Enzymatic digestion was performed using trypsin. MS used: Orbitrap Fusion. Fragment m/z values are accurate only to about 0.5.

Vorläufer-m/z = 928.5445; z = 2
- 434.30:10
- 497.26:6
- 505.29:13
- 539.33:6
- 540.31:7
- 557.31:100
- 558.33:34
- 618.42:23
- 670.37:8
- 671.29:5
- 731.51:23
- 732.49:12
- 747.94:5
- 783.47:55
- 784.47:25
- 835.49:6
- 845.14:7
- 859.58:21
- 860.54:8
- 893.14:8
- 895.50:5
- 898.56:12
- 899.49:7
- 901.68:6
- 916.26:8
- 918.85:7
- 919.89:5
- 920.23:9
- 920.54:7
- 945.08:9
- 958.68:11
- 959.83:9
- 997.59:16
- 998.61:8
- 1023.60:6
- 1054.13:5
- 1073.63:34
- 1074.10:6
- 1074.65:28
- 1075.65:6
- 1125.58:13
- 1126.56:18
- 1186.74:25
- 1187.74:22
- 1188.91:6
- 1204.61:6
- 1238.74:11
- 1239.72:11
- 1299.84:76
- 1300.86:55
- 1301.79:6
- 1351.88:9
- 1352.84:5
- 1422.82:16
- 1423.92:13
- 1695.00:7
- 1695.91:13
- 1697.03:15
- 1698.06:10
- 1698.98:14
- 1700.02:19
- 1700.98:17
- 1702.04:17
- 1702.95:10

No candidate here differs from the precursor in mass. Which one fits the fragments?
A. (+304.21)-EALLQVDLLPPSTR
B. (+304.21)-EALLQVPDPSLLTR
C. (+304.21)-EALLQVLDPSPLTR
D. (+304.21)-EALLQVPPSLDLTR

(+304.21)-EALLQVDLLPPSTR, option A.

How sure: confident, 99%
What each peak is:
| m/z | ion |
|---|---|
| 557.31 | y_5+ |
| 1299.84 | b_9+ |
| 783.47 | y_7+ |
| 1300.86 | b_9+ M+1 |
| 1073.63 | b_7+ |
| 558.33 | y_5+ M+1 |
| 1186.74 | b_8+ |
| 784.47 | y_7+ M+1 |
| 731.51 | b_4+ |
| 618.42 | b_3+ |
| 1187.74 | b_8+ M+1 |
| 859.58 | b_5+ |
| 997.59 | y_9+ |
| 1422.82 | y_13+ |
| 1423.92 | y_13+ M+1 |
| 1125.58 | y_10+ |
| 505.29 | b_2+ |
| 732.49 | b_4+ M+1 |
| 898.56 | y_8+ |
| 1238.74 | y_11+ |
| 958.68 | b_6+ |
| 434.30 | b_1+ |
| 1351.88 | y_12+ |
| 998.61 | y_9+ M+1 |
| 670.37 | y_6+ |
| 860.54 | b_5+ M+1 |
| 540.31 | y_5-NH3+ |
| 899.49 | y_8+ M+1 |
| 539.33 | y_5-H2O+ |
| 1352.84 | y_12+ M+1 |